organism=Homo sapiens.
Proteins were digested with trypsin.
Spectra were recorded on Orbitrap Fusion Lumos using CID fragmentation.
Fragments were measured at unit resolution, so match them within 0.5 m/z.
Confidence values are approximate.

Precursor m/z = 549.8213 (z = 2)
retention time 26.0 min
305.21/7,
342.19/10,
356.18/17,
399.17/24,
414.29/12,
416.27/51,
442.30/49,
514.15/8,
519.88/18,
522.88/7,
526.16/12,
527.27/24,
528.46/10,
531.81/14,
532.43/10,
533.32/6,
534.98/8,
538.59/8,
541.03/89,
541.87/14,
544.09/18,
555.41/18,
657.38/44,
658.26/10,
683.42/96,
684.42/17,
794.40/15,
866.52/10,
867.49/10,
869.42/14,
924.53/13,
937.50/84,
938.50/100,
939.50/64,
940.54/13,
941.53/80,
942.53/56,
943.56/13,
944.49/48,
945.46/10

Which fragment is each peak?
416.27 [y4], 657.38 [y6], 442.30 [b1], 555.41 [b2], 683.42 [b3], 867.49 [b5], 924.53 [b6], 399.17 [y4-NH3], 414.29 [a1], 527.27 [y5-NH3 or a2], 541.03 [p-H2O²⁺], 658.26 [y6 13C], 684.42 [b3 13C]

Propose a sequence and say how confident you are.
[+304.2071]-HLQPSGR (prob. 99%)